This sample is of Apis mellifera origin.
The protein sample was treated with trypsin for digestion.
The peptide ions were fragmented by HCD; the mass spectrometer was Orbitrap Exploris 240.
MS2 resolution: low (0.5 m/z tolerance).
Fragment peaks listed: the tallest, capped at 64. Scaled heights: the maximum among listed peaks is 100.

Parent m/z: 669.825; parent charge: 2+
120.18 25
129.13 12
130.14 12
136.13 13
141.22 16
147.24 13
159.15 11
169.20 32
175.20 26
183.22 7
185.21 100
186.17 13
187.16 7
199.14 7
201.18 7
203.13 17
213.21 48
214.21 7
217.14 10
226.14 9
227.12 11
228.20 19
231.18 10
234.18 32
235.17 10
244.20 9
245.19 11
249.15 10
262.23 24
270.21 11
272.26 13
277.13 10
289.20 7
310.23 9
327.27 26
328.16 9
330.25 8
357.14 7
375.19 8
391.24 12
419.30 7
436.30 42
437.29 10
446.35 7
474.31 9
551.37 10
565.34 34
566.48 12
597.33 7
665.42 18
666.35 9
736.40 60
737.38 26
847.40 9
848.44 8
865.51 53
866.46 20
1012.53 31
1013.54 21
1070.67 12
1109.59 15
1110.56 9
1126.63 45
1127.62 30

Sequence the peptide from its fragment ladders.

The precursor sits at m/z 669.825 with charge 2+, so the neutral mass is 1337.635 Da.

y series, C-terminal residue first, counted from water plus a proton (19.018):
y1 175.20: +156.18 = R
y2 289.20: +114.00 = N
y3 436.30: +147.10 = F
y4 551.37: +115.07 = D
y5 665.42: +114.05 = N
y6 736.40: +70.98 = A
y7 865.51: +129.11 = E
y8 1012.53: +147.02 = F
y9 1126.63: +114.10 = N
What remains between the final y ion and the whole peptide (MH+)? 212.01 = a gap that may be D + P, or L/I + V (this step gives no order)

Stepping through the b ions from the N-terminus, beginning from a proton (1.007):
b2 213.21: +212.20 = a gap that may be D + P, or L/I + V (this step gives no order)
b3 327.27: +114.06 = N
b4 474.31: +147.04 = F

So far the sequence reads {212.20}NFEANDFNR, with masses in place of the unread parts.

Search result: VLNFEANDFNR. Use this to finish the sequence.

212.20 Da is VL, whose residues add up to 212.152.
Calculated mass 1337.636 Da; observed 1337.635 Da.

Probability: 99%
Interpreted peaks: [(175.20, "y1"), (289.20, "y2"), (436.30, "y3"), (551.37, "y4"), (665.42, "y5"), (736.40, "y6"), (865.51, "y7"), (1012.53, "y8"), (1126.63, "y9"), (213.21, "b2"), (327.27, "b3"), (474.31, "b4"), (272.26, "y2-NH3"), (419.30, "y3-NH3"), (847.40, "y7-H2O"), (310.23, "b3-NH3"), (185.21, "a2"), (446.35, "a4"), (120.18, "imm(F)"), (437.29, "y3 iso1"), (666.35, "y5 iso1"), (737.38, "y6 iso1"), (866.46, "y7 iso1"), (1013.54, "y8 iso1"), (1127.62, "y9 iso1")]